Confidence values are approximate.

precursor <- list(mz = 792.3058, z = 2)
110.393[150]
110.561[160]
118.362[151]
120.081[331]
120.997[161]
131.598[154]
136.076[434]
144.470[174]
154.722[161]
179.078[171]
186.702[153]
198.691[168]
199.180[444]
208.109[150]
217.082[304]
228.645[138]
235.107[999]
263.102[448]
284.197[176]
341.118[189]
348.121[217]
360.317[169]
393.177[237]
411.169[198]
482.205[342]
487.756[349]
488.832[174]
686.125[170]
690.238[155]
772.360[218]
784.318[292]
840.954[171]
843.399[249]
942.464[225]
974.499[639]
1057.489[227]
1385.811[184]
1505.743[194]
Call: DFVDC[Carbamidomethyl]YFDEMDK - strong
Molecular formula: C69H94N14O25S2
Calculated mass: 1582.5956 Da
Share of listed intensity explained: 28%
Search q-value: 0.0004
Organism: Sparus aurata
Stretches of unproven order: D1-F2, V3-Y6, F7-E9, M10-K12
Fragment matches: Imm-F = 120.081; Imm-Y = 136.076; a2 = 235.107; b2 = 263.102; y3 = 393.177; y6 = 784.318
Probable second peptide in the scan: IIIGMDVAASEFYR, 2+, precursor 792.91. Ions: y6 = 772.360; y7 = 843.399; y8 = 942.464; y9 = 1057.489

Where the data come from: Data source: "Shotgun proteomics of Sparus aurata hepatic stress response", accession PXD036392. The material is from Sparus aurata. Recorded for this sample: material: liver; trial: net handling; time: 45 days. The sample was digested using trypsin. These spectra were measured on Q Exactive.